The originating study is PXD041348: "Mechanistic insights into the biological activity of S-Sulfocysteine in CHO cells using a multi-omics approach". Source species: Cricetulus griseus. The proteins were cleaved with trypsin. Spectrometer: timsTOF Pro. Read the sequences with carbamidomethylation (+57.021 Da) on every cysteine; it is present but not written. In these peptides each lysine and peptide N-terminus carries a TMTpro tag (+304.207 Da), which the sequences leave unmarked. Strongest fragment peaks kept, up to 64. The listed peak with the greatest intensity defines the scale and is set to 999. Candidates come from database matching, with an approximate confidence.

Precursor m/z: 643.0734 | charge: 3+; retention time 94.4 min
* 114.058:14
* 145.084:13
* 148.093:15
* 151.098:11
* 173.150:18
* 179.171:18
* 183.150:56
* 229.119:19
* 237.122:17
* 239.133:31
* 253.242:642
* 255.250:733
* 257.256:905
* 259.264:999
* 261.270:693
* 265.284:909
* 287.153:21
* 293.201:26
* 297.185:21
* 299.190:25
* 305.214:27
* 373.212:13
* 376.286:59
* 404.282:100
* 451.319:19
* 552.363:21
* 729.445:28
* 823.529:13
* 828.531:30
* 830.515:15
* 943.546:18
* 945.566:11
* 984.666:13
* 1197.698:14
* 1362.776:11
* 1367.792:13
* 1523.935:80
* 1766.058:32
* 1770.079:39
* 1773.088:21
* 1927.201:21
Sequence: VPIDVDKTK (confidence 0.90)
Error: +0.6 ppm; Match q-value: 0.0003; Precursor neutral mass: 1926.198 Da
Ions assigned:
y1 +K	451.319
y2 +T	552.363
y3 +K	984.666
y8	1523.935
b1 +V	404.282
b4 +PID	729.445
b5 +V	828.531
b6 +D	943.546
a1	376.286
p	1927.201
whole tag	305.214